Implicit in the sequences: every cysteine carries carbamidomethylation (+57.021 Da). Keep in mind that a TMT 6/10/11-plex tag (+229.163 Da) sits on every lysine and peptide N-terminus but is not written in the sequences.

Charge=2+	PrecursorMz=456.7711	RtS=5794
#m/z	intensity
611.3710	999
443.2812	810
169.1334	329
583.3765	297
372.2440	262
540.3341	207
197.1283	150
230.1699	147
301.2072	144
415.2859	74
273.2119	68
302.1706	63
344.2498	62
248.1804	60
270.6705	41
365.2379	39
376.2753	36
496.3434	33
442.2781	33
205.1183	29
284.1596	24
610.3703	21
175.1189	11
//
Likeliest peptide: AAAPAPVS [secure, 99%]
Mods: only the fixed ones; Bonds covered: 6 of 7; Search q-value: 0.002; Precursor neutral mass: 911.528 Da; Peptide ends: one end was not made by the enzyme; Residues the ladder does not order: V7-S8
Ions assigned: 169.1334 (int(PV-CO)), 197.1283 (int(PV)), 205.1183 (y2), 230.1699 (cleaved tag), 273.2119 (a1), 284.1596 (y3-H2O), 301.2072 (b1), 302.1706 (y3), 344.2498 (a2), 372.2440 (b2), 415.2859 (a3), 443.2812 (b3), 540.3341 (b4), 583.3765 (a5), 611.3710 (b5)

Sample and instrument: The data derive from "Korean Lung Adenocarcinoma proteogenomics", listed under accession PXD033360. Sample organism: Homo sapiens. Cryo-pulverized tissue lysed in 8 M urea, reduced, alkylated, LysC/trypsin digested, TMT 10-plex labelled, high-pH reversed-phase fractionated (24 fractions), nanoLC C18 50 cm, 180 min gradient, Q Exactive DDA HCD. The sample: material: lung tissue; clinical group: never-smoker lung adenocarcinoma without EGFR or ALK alteration; extract: tryptic peptides, high-pH reversed-phase fraction, global proteome; fraction: 4. Protein cleavage by trypsin. The mass spectrometer used was Q Exactive, with HCD as the fragmentation method.